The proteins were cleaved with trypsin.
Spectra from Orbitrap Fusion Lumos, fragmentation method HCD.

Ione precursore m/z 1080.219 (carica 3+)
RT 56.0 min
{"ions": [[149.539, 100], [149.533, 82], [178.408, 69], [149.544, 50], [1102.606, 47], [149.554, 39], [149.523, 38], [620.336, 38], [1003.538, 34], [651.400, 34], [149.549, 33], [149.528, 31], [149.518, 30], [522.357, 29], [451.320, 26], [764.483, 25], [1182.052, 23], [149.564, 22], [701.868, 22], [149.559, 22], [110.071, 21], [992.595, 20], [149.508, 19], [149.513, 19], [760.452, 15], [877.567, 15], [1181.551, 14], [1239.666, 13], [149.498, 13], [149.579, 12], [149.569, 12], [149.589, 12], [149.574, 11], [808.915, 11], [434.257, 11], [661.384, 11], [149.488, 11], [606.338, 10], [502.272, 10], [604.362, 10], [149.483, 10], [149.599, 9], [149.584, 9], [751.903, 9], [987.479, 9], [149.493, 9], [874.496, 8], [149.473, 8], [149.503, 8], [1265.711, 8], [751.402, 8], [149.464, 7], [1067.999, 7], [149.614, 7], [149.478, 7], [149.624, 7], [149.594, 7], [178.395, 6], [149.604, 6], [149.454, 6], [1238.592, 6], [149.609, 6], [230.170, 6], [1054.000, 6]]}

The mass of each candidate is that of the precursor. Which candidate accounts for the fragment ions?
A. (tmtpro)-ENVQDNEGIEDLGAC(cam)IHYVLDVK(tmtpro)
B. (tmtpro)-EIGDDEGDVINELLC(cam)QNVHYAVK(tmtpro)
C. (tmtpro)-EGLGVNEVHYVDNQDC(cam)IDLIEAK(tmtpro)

(tmtpro)-EGLGVNEVHYVDNQDC(cam)IDLIEAK(tmtpro), listed as C. Series b and y, matched ions: 4 for A, 3 for B and 21 for C.

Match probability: 0.99
Fragment assignments: b8 at 1102.606, b9^2+ at 620.336, b7 at 1003.538, y3 at 651.400, y2 at 522.357, y1 at 451.320, y4 at 764.483, b18^2+ iso1 at 1182.052, b10^2+ at 701.868, immonium H at 110.071, y6 at 992.595, b5 at 760.452, y5 at 877.567, b18^2+ at 1181.551, b9 at 1239.666, b12^2+ at 808.915, b1 at 434.257, b4 at 661.384, b3 at 604.362, b11^2+ iso1 at 751.903, b15^2+ at 987.479, b6 at 874.496, y8 at 1265.711, b11^2+ at 751.402